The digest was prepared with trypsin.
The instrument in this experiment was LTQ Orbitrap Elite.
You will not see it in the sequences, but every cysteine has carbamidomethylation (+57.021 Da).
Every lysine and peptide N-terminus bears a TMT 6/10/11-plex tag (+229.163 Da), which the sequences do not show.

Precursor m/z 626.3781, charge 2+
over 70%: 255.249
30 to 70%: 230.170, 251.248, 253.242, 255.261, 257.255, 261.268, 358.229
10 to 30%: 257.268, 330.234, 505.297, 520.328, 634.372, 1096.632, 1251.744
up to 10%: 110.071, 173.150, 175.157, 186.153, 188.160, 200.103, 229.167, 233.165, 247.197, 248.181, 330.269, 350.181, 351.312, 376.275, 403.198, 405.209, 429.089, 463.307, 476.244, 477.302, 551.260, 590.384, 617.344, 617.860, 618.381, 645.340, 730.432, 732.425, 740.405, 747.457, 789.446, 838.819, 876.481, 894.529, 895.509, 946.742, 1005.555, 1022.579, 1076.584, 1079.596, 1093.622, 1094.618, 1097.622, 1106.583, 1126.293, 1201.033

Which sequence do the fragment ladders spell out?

With a charge of 2+, the precursor at m/z 626.3781 amounts to 1250.742 Da as a neutral molecule.

y fragments, read from the C-terminus, starting with one water and one proton (19.018):
y1 376.275: +357.257 = K(+229.16)
y2 463.307: +87.032 = S
y3 520.328: +57.021 = G
y4 634.372: +114.044 = N
y5 747.457: +113.085 = L/I
y6 894.529: +147.072 = F
Last y ion to MH+: 357.22 = Q with the terminal +229.16

b series | from N-terminus | start H+ (1.007):
b1 358.229: +357.222 = Q with the terminal +229.16
b2 505.297: +147.068 = F
b3 618.381: +113.084 = L/I
b4 732.425: +114.044 = N
b5 789.446: +57.021 = G
b6 876.481: +87.035 = S
Delta mass, final b ion to full peptide (MH+ minus water): 357.26 = K(+229.16)

The peptide matched here is QFINGSK; its mass is calculated as 1250.739 Da. Note that the steps do not separate L from I.

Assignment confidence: 0.99
Peak annotations:
230.17	tag ion
330.23	a1
358.23	b1
376.28	y1
463.31	y2
477.30	a2
505.30	b2
520.33	y3
590.38	a3
617.34	y4-17
617.86	prec-17^2
618.38	b3
634.37	y4
730.43	y5-17
732.43	b4
747.46	y5
789.45	b5
876.48	b6
894.53	y6
1251.74	prec